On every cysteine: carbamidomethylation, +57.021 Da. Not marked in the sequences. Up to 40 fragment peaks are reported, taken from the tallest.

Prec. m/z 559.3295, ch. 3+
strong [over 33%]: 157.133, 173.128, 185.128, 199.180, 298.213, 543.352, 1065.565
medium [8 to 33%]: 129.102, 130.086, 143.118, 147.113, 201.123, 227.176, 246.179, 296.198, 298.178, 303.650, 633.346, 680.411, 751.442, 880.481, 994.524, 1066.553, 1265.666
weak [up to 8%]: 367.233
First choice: ALLLSLANEAHPSIVK [99%]
Modifications: none
Elemental formula: C76H130N20O22
Calculated mass: 1674.9669 Da
Error: -0.1 ppm
Intensity explained: 90%
Cleavages seen: 11 of 15
Protein match: 3-hydroxy-3-methylglutaryl coenzyme A reductase (IGS65_003485, A0AAX1K533)
Organism: Streptococcus mutans
Neutral mass: 1674.967 Da
Annotation: y(1) 147.113, y(2) 246.179, y(5) 543.352, y(6) 680.411, y(7) 751.442, y(8) 880.481, y(9) 994.524, y(10) 1065.565, y(12) 1265.666, y(12)^2+ 633.346, b(2) 185.128, b(3) 298.213, y(1)-H2O 129.102, y(1)-NH3 130.086, a(2) 157.133, internal-LS-CO 173.128, internal-LL-CO 199.180, internal-LS 201.123, internal-LL 227.176, internal-PSI 298.178

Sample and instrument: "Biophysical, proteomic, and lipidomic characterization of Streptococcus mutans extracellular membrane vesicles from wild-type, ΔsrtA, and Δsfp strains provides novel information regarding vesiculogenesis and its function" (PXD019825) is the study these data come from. Origin (species): Streptococcus mutans serotype C. The proteins were cleaved with trypsin. Instrument for these spectra: Q Exactive HF.